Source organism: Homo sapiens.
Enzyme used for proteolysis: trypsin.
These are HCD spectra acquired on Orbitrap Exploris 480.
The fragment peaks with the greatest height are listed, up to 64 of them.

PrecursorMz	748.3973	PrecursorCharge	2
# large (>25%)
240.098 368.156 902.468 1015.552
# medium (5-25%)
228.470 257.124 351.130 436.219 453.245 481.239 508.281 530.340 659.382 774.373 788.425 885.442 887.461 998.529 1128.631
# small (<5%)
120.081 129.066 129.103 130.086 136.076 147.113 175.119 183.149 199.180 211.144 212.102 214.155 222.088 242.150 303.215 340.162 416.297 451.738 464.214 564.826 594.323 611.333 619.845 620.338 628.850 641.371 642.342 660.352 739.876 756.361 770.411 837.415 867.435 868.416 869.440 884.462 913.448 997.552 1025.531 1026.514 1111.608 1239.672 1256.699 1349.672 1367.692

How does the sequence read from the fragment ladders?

Taking the precursor at m/z 748.3973 with its charge of 2+, we get a neutral mass of 1494.780 Da.

From a start of water plus a proton (19.018), the y ions read from the C-terminal end:
y1 147.113: +128.095 = K
y2 303.215: +156.102 = R
y3 416.297: +113.082 = L/I
y4 530.340: +114.043 = N
y5 659.382: +129.042 = E
y6 788.425: +129.043 = E
y7 902.468: +114.043 = N
y8 1015.552: +113.084 = L/I
y9 1128.631: +113.079 = L/I
y10 1256.699: +128.068 = Q
Subtracting the last y ion from MH+: 239.09 = an unresolved gap

For the b series, read from the N-terminus and start from a proton (1.007):
b 240.098: +239.091 = an unresolved gap
b 368.156: +128.058 = Q
b 481.239: +113.083 = L/I
b 594.323: +113.084 = L/I
b 837.415: +243.092 = a gap, perhaps D + Q, or E + N, or G + W
b 1349.672: +512.257 = an unresolved gap
The gap from the last b ion to the whole peptide (MH+, less water) is 128.10, which corresponds to K

That gives {239.091}QLLNEENLRK; these steps do not settle the rest. Each L may be isoleucine.

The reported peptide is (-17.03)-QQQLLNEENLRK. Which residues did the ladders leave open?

Gap 239.091 -> (-17.03)-QQ (239.091)
Peptide mass: 1494.779 Da (calculated).

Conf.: almost certain
Matched peaks:
147.113  y(1)
303.215  y(2)
416.297  y(3)
530.340  y(4)
659.382  y(5)
788.425  y(6)
902.468  y(7)
451.738  y(7)++
1015.552  y(8)
508.281  y(8)++
1128.631  y(9)
564.826  y(9)++
1256.699  y(10)
628.850  y(10)++
240.098  b(2)
368.156  b(3)
481.239  b(4)
594.323  b(5)
837.415  b(7)
1349.672  b(11)
129.103  y(1)-H2O
130.086  y(1)-NH3
641.371  y(5)-H2O
770.411  y(6)-H2O
884.462  y(7)-H2O
885.442  y(7)-NH3
998.529  y(8)-NH3
1111.608  y(9)-NH3
1239.672  y(10)-NH3
619.845  y(10)-H2O++
620.338  y(10)-NH3++
222.088  b(2)-H2O
351.130  b(3)-NH3
464.214  b(4)-NH3
212.102  a(2)
340.162  a(3)
453.245  a(4)
739.876  prec-NH3++
214.155  internal QL-CO
242.150  internal QL
257.124  internal QQ